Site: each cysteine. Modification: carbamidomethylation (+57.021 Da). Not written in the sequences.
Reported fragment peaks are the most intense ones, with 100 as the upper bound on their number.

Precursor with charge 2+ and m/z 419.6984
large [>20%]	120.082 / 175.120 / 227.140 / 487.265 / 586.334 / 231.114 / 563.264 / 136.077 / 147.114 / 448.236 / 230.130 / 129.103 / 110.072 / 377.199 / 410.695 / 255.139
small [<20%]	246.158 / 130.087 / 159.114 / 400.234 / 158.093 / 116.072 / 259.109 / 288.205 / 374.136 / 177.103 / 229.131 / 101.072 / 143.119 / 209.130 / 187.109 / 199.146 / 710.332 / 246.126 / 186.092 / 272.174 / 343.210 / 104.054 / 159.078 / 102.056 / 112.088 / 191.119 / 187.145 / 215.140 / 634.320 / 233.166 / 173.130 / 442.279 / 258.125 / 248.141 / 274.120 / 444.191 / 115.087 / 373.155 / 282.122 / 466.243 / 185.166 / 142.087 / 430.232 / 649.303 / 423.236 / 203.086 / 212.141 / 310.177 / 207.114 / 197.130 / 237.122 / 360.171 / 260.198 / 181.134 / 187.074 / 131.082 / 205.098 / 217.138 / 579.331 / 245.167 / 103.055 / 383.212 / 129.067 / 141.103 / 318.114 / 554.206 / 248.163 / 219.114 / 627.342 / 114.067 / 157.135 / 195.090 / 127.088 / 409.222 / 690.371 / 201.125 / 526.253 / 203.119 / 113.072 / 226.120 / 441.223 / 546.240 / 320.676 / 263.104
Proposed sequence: QFDAMAR
Conf.: near certain, 99%
Other possibilities: none
Formula: C35H55N11O11S | Calculated monoisotopic mass: 837.3803 Da | Error: +2.3 ppm | Bond coverage: 6 of 6 | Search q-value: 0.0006 | Protein's organism: Candida albicans | Observed mass: 837.382 Da
Peak assignments:
101.072 a1
104.054 immonium M
112.088 immonium R-NH3
120.082 immonium F
158.093 y1-NH3
175.120 y1
229.131 y2-NH3
246.158 y2
248.141 a2
258.125 b2-H2O
259.109 b2-NH3
318.114 DAM internal
360.171 y3-NH3
373.155 b3-H2O
374.136 b3-NH3
377.199 y3
410.695 precursor-H2O++
444.191 b4-H2O
448.236 y4
546.240 y5-NH3
563.264 y5
710.332 y6

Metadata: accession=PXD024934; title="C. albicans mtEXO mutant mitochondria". Material from Candida albicans was analysed. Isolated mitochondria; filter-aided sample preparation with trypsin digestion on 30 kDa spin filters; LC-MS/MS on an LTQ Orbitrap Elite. Recorded for this sample: material: isolated mitochondria; extract: FASP trypsin digest. Digestion protease: trypsin. MS instrument: LTQ Orbitrap Elite | fragmentation: HCD.